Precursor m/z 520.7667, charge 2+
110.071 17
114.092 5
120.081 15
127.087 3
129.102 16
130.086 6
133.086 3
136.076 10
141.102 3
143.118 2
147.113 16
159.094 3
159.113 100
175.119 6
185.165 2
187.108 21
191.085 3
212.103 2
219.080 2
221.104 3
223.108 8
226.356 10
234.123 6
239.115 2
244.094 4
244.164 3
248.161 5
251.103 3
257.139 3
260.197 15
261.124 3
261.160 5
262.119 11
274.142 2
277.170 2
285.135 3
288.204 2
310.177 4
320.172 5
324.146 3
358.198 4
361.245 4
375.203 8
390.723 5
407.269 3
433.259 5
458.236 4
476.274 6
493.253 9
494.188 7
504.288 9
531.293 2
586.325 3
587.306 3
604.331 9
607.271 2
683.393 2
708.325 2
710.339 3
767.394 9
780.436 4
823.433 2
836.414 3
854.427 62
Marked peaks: 129.10 is y1-H2O | 130.09 is y1-NH3 | 136.08 is imm(Y) | 147.11 is y1 | 159.11 is a2 | 187.11 is b2 | 223.11 is int(SY-CO) | 244.09 is int(QD) | 248.16 is y2 | 251.10 is int(SY) | 274.14 is b3 | 361.25 is y3 | 476.27 is y4 | 494.19 is int(SYQD) | 586.33 is y5-H2O | 587.31 is y5-NH3 | 604.33 is y5 | 767.39 is y6 | 836.41 is y7-H2O | 854.43 is y7
Interpretation: SVSYQDLTK
Confidence: confident
Competing matches: none
Modifications: none; Molecular formula: C45H73N11O17; Calculated monoisotopic mass: 1039.5186 Da; Error: +0.2 ppm; Explained intensity: 58%; Bonds covered: 7 of 8; Protein match: Phosphatidate phosphatase LPIN3 (LPIN3, Q9BQK8); Residues: 461-469; Peptide ends: one end was not made by the enzyme

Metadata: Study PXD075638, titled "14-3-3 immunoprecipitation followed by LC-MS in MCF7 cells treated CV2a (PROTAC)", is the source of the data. The sample derives from Homo sapiens. Protease for the digest: trypsin. The instrument in this experiment was Orbitrap Exploris 480; ions were fragmented by HCD.